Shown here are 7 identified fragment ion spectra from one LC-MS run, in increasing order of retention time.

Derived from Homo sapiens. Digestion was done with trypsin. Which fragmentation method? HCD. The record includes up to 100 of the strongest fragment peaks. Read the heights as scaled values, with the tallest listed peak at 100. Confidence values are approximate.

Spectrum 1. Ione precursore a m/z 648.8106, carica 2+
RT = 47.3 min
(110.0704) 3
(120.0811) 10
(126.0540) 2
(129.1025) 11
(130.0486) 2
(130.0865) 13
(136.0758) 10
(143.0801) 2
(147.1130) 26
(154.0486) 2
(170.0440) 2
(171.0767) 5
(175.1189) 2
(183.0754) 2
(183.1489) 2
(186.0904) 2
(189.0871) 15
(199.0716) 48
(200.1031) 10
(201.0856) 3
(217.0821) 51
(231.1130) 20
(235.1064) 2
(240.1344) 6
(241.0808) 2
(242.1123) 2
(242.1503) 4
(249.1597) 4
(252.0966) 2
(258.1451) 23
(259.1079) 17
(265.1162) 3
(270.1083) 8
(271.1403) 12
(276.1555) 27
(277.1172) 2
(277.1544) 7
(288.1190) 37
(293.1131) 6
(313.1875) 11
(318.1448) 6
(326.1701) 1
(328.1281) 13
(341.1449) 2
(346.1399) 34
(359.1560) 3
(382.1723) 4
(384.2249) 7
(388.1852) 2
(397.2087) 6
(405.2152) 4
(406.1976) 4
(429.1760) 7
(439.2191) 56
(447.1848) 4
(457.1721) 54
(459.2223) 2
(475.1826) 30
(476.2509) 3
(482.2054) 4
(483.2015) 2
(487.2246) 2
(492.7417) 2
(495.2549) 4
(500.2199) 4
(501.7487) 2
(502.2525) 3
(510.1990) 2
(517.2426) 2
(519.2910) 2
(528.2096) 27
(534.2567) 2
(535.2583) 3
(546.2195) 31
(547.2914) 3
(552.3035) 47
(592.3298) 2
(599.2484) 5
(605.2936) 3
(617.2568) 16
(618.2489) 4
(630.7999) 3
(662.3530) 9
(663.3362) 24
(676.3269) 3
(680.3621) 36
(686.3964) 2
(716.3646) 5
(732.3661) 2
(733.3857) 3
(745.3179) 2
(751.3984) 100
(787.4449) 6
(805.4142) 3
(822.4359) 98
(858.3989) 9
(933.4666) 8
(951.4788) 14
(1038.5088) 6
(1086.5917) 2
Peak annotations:
ion	m/z
F immonium	120.0811
y1-H2O	129.1025
y1-NH3	130.0865
Y immonium	136.0758
int. AA	143.0801
y1	147.1130
int. EA-H2O	183.0754
int. SE-CO	189.0871
int. SE-H2O	199.0716
int. AQ	200.1031
int. EA	201.0856
int. SE	217.0821
a2	231.1130
int. FS	235.1064
int. QL	242.1503
int. LY-CO	249.1597
y2-H2O	258.1451
b2	259.1079
int. YE-CO	265.1162
int. SEA-H2O	270.1083
int. AAQ	271.1403
y2	276.1555
int. LY	277.1544
int. SEA	288.1190
int. YE	293.1131
int. AQL	313.1875
a3	318.1448
b3-H2O	328.1281
b3	346.1399
int. SEAA	359.1560
int. AAQL	384.2249
int. LYE-H2O	388.1852
int. QLY	405.2152
int. LYE	406.1976
y3	439.2191
a4	447.1848
b4-H2O	457.1721
b4	475.1826
int. AQLY	476.2509
b5-H2O	528.2096
int. QLYE	534.2567
b5	546.2195
y4	552.3035
b6-H2O	599.2484
b6	617.2568
y5-H2O	662.3530
y5-NH3	663.3362
y5	680.3621
y6-H2O	733.3857
b7	745.3179
y6	751.3984
y7-NH3	805.4142
y7	822.4359
b8	858.3989
y8-H2O	933.4666
y8	951.4788
y9	1038.5088
Potential peptides:
  (pyro)-QFSEAAQLYEK, near certain
Protein: WD repeat-containing protein 19 (WDR19, Q8NEZ3)
Species: Homo sapiens

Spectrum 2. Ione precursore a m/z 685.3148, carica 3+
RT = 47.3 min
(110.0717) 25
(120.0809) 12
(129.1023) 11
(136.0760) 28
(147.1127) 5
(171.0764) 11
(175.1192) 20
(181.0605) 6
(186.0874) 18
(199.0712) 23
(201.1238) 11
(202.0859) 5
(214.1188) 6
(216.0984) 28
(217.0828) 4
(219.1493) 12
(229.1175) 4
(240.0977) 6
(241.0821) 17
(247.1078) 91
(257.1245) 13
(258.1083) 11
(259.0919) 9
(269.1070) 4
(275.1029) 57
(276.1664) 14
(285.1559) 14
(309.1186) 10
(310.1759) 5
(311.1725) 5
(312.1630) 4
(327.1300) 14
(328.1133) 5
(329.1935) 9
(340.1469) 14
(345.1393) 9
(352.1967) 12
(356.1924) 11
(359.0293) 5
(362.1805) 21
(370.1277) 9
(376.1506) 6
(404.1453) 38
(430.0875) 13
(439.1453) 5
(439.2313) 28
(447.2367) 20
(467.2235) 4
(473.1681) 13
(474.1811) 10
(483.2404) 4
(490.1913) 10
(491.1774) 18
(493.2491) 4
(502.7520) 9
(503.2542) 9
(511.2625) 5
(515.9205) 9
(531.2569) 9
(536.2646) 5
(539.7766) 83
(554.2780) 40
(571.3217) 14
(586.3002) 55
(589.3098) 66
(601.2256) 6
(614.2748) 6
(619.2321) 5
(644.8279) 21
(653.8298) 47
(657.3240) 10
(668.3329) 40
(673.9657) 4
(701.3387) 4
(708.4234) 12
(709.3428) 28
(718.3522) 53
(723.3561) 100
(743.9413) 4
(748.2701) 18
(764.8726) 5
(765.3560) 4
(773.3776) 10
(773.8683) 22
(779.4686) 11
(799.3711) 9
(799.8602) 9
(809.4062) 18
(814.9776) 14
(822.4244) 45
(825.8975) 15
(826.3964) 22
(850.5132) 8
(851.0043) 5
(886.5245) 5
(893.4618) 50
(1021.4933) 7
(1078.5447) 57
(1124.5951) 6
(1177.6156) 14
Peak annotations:
ion	m/z
H immonium	110.0717
F immonium	120.0809
Y immonium	136.0760
y1	175.1192
int. GQ	186.0874
int. ES-H2O	199.0712
int. EV-CO	201.1238
int. SQ	216.0984
int. ES	217.0828
int. EV	229.1175
int. QE-H2O	240.0977
int. EE-H2O	241.0821
a2	247.1078
int. GQA	257.1245
int. QE	258.1083
int. EE	259.0919
b2	275.1029
y2	276.1664
int. VGQ	285.1559
int. ESQ-H2O	327.1300
int. ESQ	345.1393
int. VGQA	356.1924
y5(2+)	362.1805
a3	376.1506
b3	404.1453
y3	439.2313
y7(2+)	447.2367
b4-H2O	473.1681
int. ESQE	474.1811
b4	491.1774
y8-NH3(2+)	502.7520
y8-NH3(2+)+i	503.2542
y8(2+)	511.2625
y9-NH3(2+)	531.2569
y9(2+)	539.7766
y4	586.3002
y10(2+)	589.3098
b5-H2O	601.2256
b5	619.2321
y11-H2O(2+)	644.8279
y11(2+)	653.8298
y12-H2O(2+)	709.3428
y12(2+)	718.3522
y5	723.3561
b6	748.2701
y13-H2O(2+)	773.3776
y13-NH3(2+)	773.8683
y6	822.4244
y14(2+)	825.8975
y14(2+)+i	826.3964
y7	893.4618
y9	1078.5447
y10	1177.6156
Potential peptides:
  (pyro)-QYESQEEVGQAVHFYTR, near certain
Protein: Intraflagellar transport protein 140 homolog (IFT140, Q96RY7)
Species: Homo sapiens

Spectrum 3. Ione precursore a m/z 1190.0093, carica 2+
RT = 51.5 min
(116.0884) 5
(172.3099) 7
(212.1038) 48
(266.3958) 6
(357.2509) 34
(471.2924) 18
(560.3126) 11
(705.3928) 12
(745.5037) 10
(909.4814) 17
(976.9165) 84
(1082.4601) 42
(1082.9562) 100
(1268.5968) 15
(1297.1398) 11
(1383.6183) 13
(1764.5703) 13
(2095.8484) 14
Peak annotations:
ion	m/z
int. PN	212.1038
y3	357.2509
y4	471.2924
y6	705.3928
y8	909.4814
y17(2+)	976.9165
y19(2+)	1082.4601
y19(2+)+i	1082.9562
y11	1268.5968
y12	1383.6183
Potential peptides:
  DVPNPNQDDDDDEGFSFNPLK picked at isotope +1, very likely
Protein: Nuclear cap-binding protein subunit 1 (NCBP1, Q09161)
Species: Homo sapiens

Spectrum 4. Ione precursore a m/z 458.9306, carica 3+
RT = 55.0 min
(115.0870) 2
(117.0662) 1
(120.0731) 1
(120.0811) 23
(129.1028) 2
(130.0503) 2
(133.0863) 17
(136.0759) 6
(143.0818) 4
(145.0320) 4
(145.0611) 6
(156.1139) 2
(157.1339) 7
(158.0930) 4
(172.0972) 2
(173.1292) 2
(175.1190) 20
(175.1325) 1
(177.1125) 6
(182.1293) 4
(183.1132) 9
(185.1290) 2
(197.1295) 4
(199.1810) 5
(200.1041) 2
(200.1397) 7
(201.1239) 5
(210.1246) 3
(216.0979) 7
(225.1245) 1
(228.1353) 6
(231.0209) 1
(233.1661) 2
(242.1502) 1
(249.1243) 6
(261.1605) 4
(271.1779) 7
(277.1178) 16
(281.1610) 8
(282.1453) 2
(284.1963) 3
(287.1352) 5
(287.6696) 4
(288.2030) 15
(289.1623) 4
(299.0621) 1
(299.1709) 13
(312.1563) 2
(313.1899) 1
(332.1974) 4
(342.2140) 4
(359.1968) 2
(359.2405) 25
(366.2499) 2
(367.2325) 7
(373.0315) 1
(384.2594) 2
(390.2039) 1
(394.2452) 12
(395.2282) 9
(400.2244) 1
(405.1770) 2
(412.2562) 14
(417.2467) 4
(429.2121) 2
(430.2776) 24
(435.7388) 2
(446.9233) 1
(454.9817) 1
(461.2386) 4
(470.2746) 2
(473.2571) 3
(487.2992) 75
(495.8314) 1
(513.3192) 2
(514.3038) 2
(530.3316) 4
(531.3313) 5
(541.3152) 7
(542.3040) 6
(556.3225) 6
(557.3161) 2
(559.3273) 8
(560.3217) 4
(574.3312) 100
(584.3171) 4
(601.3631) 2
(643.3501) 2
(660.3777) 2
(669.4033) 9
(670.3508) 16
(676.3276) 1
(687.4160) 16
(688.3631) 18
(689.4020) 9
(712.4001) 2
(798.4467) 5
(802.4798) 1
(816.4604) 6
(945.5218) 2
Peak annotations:
ion	m/z
int. AA-CO	115.0870
int. SG-CO	117.0662
F immonium	120.0811
int. AA	143.0818
int. SG	145.0611
int. AI-CO	157.1339
y1-NH3	158.0930
int. LS-CO	173.1292
y1	175.1190
int. LS-H2O	183.1132
int. AI	185.1290
int. GAA	200.1041
a2	200.1397
int. LS	201.1239
b2-H2O	210.1246
int. SGA	216.0979
b2	228.1353
int. IF-CO	233.1661
int. FE-CO	249.1243
int. IF	261.1605
a3	271.1779
int. FE	277.1178
b3-H2O	281.1610
b3-NH3	282.1453
int. VAI	284.1963
int. SGAA	287.1352
y6(2+)	287.6696
y2	288.2030
b3	299.1709
int. GAAI	313.1899
int. AIF	332.1974
y3-NH3	342.2140
y3	359.2405
a4	384.2594
int. IFE	390.2039
b4-H2O	394.2452
b4-NH3	395.2282
b4	412.2562
y4	430.2776
int. AIFE	461.2386
y5-NH3	470.2746
y9-H2O(2+)	473.2571
y5	487.2992
a5	531.3313
b5-H2O	541.3152
y6-H2O	556.3225
b5	559.3273
y6	574.3312
y7-H2O	669.4033
b6-H2O	670.3508
y7	687.4160
b6	688.3631
y8-H2O	798.4467
y8	816.4604
Potential peptides:
  QVAIFELSGAAIR, near certain
Protein: Intraflagellar transport protein 140 homolog (IFT140, Q96RY7)
Species: Homo sapiens

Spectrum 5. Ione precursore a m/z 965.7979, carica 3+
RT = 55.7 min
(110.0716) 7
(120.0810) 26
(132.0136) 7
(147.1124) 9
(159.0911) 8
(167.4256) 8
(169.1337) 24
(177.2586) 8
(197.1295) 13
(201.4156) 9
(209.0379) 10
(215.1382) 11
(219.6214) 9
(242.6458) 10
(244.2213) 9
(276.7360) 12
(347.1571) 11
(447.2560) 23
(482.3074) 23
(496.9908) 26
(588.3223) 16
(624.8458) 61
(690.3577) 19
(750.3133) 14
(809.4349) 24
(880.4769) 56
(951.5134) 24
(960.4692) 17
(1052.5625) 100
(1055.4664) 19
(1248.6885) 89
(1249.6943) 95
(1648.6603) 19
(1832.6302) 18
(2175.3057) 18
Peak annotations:
ion	m/z
H immonium	110.0716
F immonium	120.0810
y1	147.1124
int. PV-CO	169.1337
int. PV	197.1295
a2	215.1382
y12(2+)	624.8458
b15(2+)	750.3133
y7	809.4349
y8	880.4769
y9	951.5134
y10	1052.5625
y12	1248.6885
y12+i	1249.6943
Potential peptides:
  ELDAAHTGTTGQDSDFPVTAASTVDFLK picked at isotope +1, very likely
Protein: Protein PRR14L (PRR14L, Q5THK1)
Species: Homo sapiens

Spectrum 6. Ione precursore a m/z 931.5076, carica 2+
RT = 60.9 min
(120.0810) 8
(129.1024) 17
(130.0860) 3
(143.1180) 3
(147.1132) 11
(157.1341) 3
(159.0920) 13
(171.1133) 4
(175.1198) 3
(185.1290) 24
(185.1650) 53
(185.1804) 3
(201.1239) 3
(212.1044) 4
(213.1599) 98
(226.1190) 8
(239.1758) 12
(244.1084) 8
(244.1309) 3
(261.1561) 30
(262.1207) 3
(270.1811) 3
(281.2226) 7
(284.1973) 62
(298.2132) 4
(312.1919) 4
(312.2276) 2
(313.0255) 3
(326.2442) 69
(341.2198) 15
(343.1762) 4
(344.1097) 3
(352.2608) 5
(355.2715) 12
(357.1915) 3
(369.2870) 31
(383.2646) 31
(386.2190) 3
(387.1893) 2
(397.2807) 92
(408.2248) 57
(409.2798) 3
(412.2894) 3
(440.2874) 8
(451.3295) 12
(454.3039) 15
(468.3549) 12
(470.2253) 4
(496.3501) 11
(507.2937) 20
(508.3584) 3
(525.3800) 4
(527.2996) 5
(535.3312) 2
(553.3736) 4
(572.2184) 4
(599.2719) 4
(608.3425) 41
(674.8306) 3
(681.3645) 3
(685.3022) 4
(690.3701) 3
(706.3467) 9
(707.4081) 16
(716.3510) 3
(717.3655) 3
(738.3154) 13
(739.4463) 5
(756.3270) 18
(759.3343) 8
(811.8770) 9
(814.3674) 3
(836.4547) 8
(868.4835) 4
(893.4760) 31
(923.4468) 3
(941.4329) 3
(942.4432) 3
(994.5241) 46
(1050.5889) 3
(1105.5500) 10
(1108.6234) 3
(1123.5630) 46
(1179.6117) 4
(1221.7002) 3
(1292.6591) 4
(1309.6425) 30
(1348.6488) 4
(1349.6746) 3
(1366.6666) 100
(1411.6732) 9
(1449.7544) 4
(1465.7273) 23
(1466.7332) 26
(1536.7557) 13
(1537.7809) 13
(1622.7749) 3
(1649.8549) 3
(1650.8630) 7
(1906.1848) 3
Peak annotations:
ion	m/z
F immonium	120.0810
y1-H2O	129.1024
y1-NH3	130.0860
int. AV-CO	143.1180
y1	147.1132
int. LA-CO	157.1341
W immonium	159.0920
int. AV	171.1133
int. LA	185.1290
a2	185.1650
int. VT	201.1239
b2	213.1599
int. GW	244.1084
y2-NH3	244.1309
y2	261.1561
int. FN	262.1207
int. VLA	284.1973
b3	326.2442
int. LAVG	341.2198
int. VGW	343.1762
a4	369.2870
int. VLAV	383.2646
int. TGEV	387.1893
b4	397.2807
y3	408.2248
a5	468.3549
b5	496.3501
y4	507.2937
a6	525.3800
b6	553.3736
y5	608.3425
y12-H2O(2+)	674.8306
y6	707.4081
b7	739.4463
y7	836.4547
y8	893.4760
y9	994.5241
y10-H2O	1105.5500
y10	1123.5630
y11	1309.6425
y12-H2O	1348.6488
y12	1366.6666
y13	1465.7273
y13+i	1466.7332
y14	1536.7557
y15	1649.8549
Potential peptides:
  LVLAVGWETGEVTVFNK, near certain
Protein: Intraflagellar transport protein 140 homolog (IFT140, Q96RY7)
Species: Homo sapiens

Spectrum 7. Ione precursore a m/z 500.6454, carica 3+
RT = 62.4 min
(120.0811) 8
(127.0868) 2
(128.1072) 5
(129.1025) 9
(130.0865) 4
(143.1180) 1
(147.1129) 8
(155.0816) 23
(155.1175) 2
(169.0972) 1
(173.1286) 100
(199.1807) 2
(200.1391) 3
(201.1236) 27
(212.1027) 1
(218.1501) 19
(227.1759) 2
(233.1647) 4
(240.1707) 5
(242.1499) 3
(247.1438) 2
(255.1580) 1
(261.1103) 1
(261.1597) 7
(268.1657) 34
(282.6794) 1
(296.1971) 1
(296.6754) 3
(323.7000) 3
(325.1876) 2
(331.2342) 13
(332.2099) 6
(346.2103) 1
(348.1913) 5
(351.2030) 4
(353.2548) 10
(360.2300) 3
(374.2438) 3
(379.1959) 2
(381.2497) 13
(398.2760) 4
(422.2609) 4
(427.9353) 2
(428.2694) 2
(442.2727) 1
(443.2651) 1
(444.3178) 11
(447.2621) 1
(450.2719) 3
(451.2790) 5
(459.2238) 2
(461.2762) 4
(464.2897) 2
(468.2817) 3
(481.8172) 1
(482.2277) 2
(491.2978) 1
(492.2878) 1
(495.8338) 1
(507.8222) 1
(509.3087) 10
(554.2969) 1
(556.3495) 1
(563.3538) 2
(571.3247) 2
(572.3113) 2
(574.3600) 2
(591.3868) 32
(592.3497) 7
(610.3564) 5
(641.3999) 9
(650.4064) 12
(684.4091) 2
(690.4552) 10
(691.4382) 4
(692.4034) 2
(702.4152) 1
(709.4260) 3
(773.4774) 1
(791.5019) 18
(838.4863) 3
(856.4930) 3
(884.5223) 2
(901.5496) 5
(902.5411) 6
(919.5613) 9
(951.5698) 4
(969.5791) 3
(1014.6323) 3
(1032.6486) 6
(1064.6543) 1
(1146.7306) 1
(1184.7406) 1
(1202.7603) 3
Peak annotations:
ion	m/z
F immonium	120.0811
int. PG-CO	127.0868
y1-H2O	129.1025
y1-NH3	130.0865
y1	147.1129
int. PG	155.0816
a2	173.1286
int. LL-CO	199.1807
y2-H2O	200.1391
b2	201.1236
y2	218.1501
int. LL	227.1759
int. FL-CO	233.1647
int. LQ	242.1499
int. VF	247.1438
int. FL	261.1597
int. PGL	268.1657
y5(2+)	296.1971
y3	331.2342
int. TVF	348.1913
int. VFL	360.2300
int. FLI	374.2438
int. PGLL	381.2497
y4	444.3178
b5-H2O	450.2719
y8-H2O(2+)	451.2790
int. TVFL	461.2762
b5	468.2817
y9-H2O(2+)	507.8222
int. PGLLQ	509.3087
b6-H2O	563.3538
y5-NH3	574.3600
y5	591.3868
int. PGLLQT	610.3564
y12-H2O(2+)	641.3999
y12(2+)	650.4064
y6	690.4552
b7-NH3	692.4034
b7	709.4260
y7	791.5019
y8-H2O	901.5496
y8-NH3	902.5411
y8	919.5613
y9-H2O	1014.6323
y9	1032.6486
y11-H2O	1184.7406
y11	1202.7603
Potential peptides:
  TVPGLLQTVFLIAK, near certain
Protein: Tetratricopeptide repeat protein 21B (TTC21B, Q7Z4L5)
Species: Homo sapiens